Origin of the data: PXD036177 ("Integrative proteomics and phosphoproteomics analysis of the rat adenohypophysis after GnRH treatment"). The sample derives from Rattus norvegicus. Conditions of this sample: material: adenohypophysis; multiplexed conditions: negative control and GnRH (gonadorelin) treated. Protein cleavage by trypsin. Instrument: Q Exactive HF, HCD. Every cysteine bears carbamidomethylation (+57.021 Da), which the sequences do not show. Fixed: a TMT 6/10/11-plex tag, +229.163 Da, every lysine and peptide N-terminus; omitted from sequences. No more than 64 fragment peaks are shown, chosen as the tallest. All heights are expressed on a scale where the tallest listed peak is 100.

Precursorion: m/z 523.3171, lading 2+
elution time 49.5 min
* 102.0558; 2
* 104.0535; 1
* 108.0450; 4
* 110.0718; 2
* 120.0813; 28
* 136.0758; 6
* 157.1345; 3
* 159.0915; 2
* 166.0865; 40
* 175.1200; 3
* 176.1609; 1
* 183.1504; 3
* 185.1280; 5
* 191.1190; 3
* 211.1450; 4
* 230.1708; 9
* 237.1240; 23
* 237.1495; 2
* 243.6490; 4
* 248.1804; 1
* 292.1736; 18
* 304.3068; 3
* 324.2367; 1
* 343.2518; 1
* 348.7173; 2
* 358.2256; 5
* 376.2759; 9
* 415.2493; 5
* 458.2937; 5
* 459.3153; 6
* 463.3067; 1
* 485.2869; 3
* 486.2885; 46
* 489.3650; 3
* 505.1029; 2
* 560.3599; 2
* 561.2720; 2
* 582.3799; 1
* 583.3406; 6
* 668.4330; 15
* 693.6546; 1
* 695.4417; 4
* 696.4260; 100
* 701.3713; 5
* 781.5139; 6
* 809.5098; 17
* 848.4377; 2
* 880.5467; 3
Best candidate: QGAPLIAF
Match confidence: 99%
Not ruled out: none in contention
Modifications: only the fixed ones
Elemental formula: C47[13C]4H81N10[15N]O12
Calculated monoisotopic mass: 1044.6171 Da
Matched intensity: 77%
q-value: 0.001
Protein match: Pre-rRNA-processing protein TSR1 homolog (Tsr1, D3ZEM8)
Species: Rattus norvegicus
Matched peaks: F immonium (120.0813); int. IA-CO (157.1345); y1 (166.0865); int. PL-CO (183.1504); int. IA (185.1280); int. PL (211.1450); whole tag (230.1708); y2 (237.1240); b1 (358.2256); b2 (415.2493); a3 (458.2937); b3 (486.2885); b4 (583.3406); a5 (668.4330); b5 (696.4260); a6 (781.5139); b6 (809.5098); b7 (880.5467)